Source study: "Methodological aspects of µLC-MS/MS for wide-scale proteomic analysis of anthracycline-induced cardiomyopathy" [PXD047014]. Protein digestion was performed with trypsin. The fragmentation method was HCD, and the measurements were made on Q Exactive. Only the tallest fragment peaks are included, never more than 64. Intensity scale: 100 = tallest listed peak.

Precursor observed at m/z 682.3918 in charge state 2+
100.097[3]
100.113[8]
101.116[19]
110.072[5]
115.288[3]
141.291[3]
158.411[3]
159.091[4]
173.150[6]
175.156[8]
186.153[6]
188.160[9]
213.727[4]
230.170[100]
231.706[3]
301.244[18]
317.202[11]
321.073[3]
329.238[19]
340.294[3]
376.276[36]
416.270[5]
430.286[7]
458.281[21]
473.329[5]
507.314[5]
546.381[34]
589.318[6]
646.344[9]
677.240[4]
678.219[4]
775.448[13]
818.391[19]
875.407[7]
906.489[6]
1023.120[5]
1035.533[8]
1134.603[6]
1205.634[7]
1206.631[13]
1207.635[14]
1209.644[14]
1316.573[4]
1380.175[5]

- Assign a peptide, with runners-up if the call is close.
  [TMT6plex]-VEMGGDGLK[TMT6plex]
Estimated probability: 0.90

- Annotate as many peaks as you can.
  230.170 [cleaved tag], 301.244 [a1], 329.238 [b1], 376.276 [y1], 430.286 [a2], 458.281 [b2], 546.381 [y3], 589.318 [b3], 646.344 [b4], 775.448 [y6], 818.391 [b6], 875.407 [b7], 906.489 [y7], 1035.533 [y8]

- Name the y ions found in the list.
  y1, y3, y6, y7 and y8.